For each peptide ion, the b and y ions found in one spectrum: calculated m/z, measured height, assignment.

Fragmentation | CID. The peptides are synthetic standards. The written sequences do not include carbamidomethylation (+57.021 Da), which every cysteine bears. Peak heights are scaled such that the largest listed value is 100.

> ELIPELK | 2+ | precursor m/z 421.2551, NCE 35
243.134  3 <b2+>
260.197  3 <y2+>
300.192  3 <y5++>
356.218  2 <b3+>
389.239  3 <y3+>
486.292  100 <y4+>
582.313  1 <b5+>
599.376  3 <y5+>

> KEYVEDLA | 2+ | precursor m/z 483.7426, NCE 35
203.139  4 <y2+>
258.145  2 <b2+>
318.166  6 <y3+>
382.677  6 <b6++>
421.208  5 <b3+>
439.219  64 <b7++>
447.209  100 <y4+>
520.277  17 <b4+>
546.277  4 <y5+>
649.319  14 <b5+>
709.340  3 <y6+>
764.346  35 <b6+>
877.430  22 <b7+>

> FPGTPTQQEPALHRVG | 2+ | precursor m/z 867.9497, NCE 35
302.150  1 <b3+>
331.209  12 <y3+>
403.198  8 <b4+>
468.268  22 <y4+>
500.250  1 <b5+>
503.775  3 <y9++>
567.804  4 <y10++>
581.352  11 <y5+>
601.298  9 <b6+>
618.328  6 <y11++>
652.389  5 <y6+>
666.855  69 <y12++>
702.849  4 <b13++>
717.378  19 <y13++>
729.357  7 <b7+>
745.889  74 <y14++>
749.442  100 <y7+>
780.900  34 <b14++>
794.416  58 <y15++>
830.434  44 <b15++>
857.415  2 <b8+>
878.484  20 <y8+>
986.458  24 <b9+>
1006.543  21 <y9+>
1083.510  1 <b10+>
1134.601  9 <y10+>
1154.548  3 <b11+>
1235.649  5 <y11+>
1267.632  10 <b12+>
1332.702  67 <y12+>
1404.691  8 <b13+>
1490.771  13 <y14+>

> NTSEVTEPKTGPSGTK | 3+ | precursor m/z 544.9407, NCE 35
216.098  12 <b2+>
436.745  34 <y9++>
489.267  2 <y5+>
493.743  2 <b9++>
501.267  12 <y10++>
531.241  1 <b5+>
551.791  8 <y11++>
601.325  25 <y12++>
632.289  2 <b6+>
647.336  3 <y7+>
665.846  35 <y13++>
693.331  2 <b14++>
709.362  100 <y14++>
759.886  10 <y15++>
761.331  2 <b7+>
872.484  2 <y9+>

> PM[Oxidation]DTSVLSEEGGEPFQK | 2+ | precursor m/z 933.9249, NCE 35
275.171  2 <y2+>
360.122  27 <b3+>
422.240  4 <y3+>
446.214  2 <y8++>
461.170  21 <b4+>
510.735  2 <y9++>
519.293  84 <y4+>
548.202  6 <b5+>
554.251  1 <y10++>
647.271  16 <b6+>
648.335  10 <y5+>
660.328  3 <y12++>
703.844  3 <y13++>
705.357  16 <y6+>
754.367  2 <y14++>
760.355  21 <b7+>
762.378  53 <y7+>
811.881  7 <y15++>
847.387  6 <b8+>
885.399  4 <y16++>
891.421  37 <y8+>
976.429  7 <b9+>
1020.463  32 <y9+>
1105.472  17 <b10+>
1107.495  100 <y10+>
1162.493  3 <b11+>
1219.515  4 <b12+>
1220.579  87 <y11+>
1319.648  20 <y12+>
1348.557  38 <b13+>
1406.680  18 <y13+>
1445.610  1 <b14+>
1507.728  11 <y14+>
1592.678  5 <b15+>
1622.754  14 <y15+>
1720.737  4 <b16+>

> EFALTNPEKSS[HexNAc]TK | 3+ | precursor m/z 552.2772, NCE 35
277.118  2 <b2+>
348.155  1 <b3+>
461.239  1 <b4+>
490.251  5 <y7++>
538.272  2 <y3+>
597.796  100 <y9++>
654.338  25 <y10++>
689.857  22 <y11++>

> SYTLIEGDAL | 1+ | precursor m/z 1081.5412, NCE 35
352.150  3 <b3+>
465.234  8 <b4+>
504.230  14 <y5+>
578.318  17 <b5+>
617.314  19 <y6+>
707.361  20 <b6+>
730.398  5 <y7+>
764.383  10 <b7+>
831.446  10 <y8+>
879.409  47 <b8+>
950.447  100 <b9+>

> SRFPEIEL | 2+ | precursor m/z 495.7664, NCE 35
244.140  8 <b2+>
261.145  12 <y2+>
365.698  4 <b6++>
374.229  6 <y3+>
391.209  11 <b3+>
430.219  100 <b7++>
452.250  2 <y7++>
600.324  5 <y5+>
617.304  11 <b5+>
730.388  47 <b6+>
747.392  8 <y6+>
859.431  47 <b7+>

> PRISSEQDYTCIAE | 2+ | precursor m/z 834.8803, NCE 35
254.161  8 <b2+>
332.182  4 <y3+>
367.245  9 <b3+>
454.277  13 <b4+>
457.222  6 <b8++>
492.212  14 <y4+>
538.754  8 <b9++>
541.309  9 <b5+>
589.278  15 <b10++>
593.260  14 <y5+>
669.293  91 <b11++>
670.352  38 <b6+>
725.835  100 <b12++>
756.323  14 <y6+>
761.354  80 <b13++>
786.354  1 <y13++>
798.410  41 <b7+>
871.350  4 <y7+>
913.437  80 <b8+>
999.409  8 <y8+>
1076.501  74 <b9+>
1128.451  2 <y9+>
1177.548  43 <b10+>
1215.483  3 <y10+>
1302.515  2 <y11+>
1337.579  16 <b11+>
1415.599  3 <y12+>
1450.663  19 <b12+>
1521.700  3 <b13+>

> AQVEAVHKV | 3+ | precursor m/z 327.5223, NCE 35
200.103  16 <b2+>
277.176  3 <y5++>
299.171  2 <b3+>
341.698  4 <y6++>
383.240  3 <y3+>
391.232  100 <y7++>
455.261  6 <y8++>
553.346  3 <y5+>

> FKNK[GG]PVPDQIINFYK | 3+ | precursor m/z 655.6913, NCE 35
229.126  2 <y3++>
276.171  3 <b2+>
286.147  1 <y4++>
310.176  2 <y2+>
365.206  1 <b5++>
390.214  2 <b3+>
399.231  1 <y6++>
414.740  25 <b6++>
457.245  3 <y3+>
463.261  8 <y7++>
520.774  7 <y8++>
569.301  100 <y9++>
571.287  14 <y4+>
584.809  11 <b9++>
618.835  6 <y10++>
632.351  14 <b4+>
641.351  18 <b10++>
667.361  2 <y11++>
684.372  22 <y5+>
697.893  5 <b11++>
729.404  4 <b5+>
754.915  3 <b12++>
788.430  5 <y12++>
797.456  9 <y6+>
828.473  53 <b6+>
845.452  11 <y13++>
909.499  7 <y14++>
925.525  8 <b7+>
1040.552  5 <b8+>
1137.594  19 <y9+>